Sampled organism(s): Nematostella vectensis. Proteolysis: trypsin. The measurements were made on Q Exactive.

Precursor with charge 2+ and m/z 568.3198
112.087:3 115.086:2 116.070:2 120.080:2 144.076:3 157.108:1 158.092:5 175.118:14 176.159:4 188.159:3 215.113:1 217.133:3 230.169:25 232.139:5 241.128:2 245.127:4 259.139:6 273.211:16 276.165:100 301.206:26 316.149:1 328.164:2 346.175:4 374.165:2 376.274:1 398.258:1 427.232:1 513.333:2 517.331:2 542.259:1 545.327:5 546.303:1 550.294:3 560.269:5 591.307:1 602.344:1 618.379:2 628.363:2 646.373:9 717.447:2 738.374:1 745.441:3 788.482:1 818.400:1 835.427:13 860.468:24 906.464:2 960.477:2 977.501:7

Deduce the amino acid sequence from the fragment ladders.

Neutral precursor mass: 1134.625 Da, from m/z 568.3198 at charge 2+.

In the y series, reading runs from the C-terminus and begins at water plus a proton (19.018):
y1 175.118: +156.100 = R
y2 276.165: +101.047 = T
y 591.307: +315.142 = a gap, left open
y 738.374: +147.067 = F
y 835.427: +97.053 = P
Interval from the last y ion to the full peptide (MH+): 300.21 = A with the terminal +229.16

b-ion series, N-terminus onward, starting at 1.007 (a proton):
b1 301.206: +300.199 = A with the terminal +229.16
b2 398.258: +97.052 = P
b3 545.327: +147.069 = F
b4 646.373: +101.046 = T
b5 745.441: +99.068 = V
b6 860.468: +115.027 = D
Remaining mass between the last b ion and MH+ - H2O: 257.15 = a gap that fits R + T (order open)

The sequence assigned to this spectrum is (+229.16)-APFTVDTR, and its computed mass is 1134.624 Da.

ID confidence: confident, 99%
What each peak is: 112.087: immonium R-NH3 | 120.080: immonium F | 157.108: y1-H2O | 158.092: y1-NH3 | 175.118: y1 | 217.133: PF-CO internal | 230.169: intact tag | 245.127: PF internal | 259.139: y2-NH3 | 273.211: a1 | 276.165: y2 | 301.206: b1 | 316.149: TVD internal | 328.164: PFT-H2O internal | 346.175: PFT internal | 374.165: y3-NH3 | 398.258: b2 | 517.331: a3 | 545.327: b3 | 560.269: PFTVD internal | 591.307: y5 | 618.379: a4 | 628.363: b4-H2O | 646.373: b4 | 717.447: a5 | 738.374: y6 | 745.441: b5 | 818.400: y7-NH3 | 835.427: y7 | 860.468: b6